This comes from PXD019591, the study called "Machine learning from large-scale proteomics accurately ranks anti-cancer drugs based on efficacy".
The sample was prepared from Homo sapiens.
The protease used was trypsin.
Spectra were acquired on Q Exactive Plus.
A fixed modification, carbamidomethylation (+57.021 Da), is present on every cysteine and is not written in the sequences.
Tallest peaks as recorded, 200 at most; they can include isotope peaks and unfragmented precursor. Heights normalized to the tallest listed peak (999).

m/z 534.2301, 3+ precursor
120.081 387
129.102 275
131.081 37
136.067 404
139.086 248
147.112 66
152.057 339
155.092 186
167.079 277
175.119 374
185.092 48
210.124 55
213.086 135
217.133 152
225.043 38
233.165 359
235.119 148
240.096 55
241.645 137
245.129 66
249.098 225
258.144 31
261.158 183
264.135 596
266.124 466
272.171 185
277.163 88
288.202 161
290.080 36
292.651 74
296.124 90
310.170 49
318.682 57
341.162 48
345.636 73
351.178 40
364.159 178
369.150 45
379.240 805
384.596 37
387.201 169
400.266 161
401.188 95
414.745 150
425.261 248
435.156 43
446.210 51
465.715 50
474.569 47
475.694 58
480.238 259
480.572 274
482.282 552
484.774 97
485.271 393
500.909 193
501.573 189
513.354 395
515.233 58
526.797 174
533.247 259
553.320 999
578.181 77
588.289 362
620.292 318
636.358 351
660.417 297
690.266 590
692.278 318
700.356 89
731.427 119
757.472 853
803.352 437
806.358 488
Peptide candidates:
1. S(ph)PPHCELM(ox)AGHLR [99%]
Modified residues: phosphorylation on S1 and oxidation on M8
Theoretical neutral mass: 1599.6687 Da
Matched intensity: 40%
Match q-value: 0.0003
Protein: Calcium homeostasis endoplasmic reticulum protein (CHERP, Q8IWX8)
Taxon: Homo sapiens
Measured neutral mass: 1599.668 Da
Fragment annotation:
175.119 → y1
288.202 → y2
425.261 → y3
482.282 → y4
241.645 → y4^2
553.320 → y5
277.163 → y5^2
700.356 → y6
620.292 → y10^2
446.210 → y11^3
636.358 → y6-CH4SO
588.289 → y10-CH4SO^2
167.079 → b2-H3PO4
264.135 → b3-H3PO4
401.188 → b4-H3PO4
690.266 → b6-H3PO4
345.636 → b6-H3PO4^2
803.352 → b7-H3PO4
475.694 → b8-H3PO4^2
501.573 → precursor-H3PO4^3
266.124 → internal AGH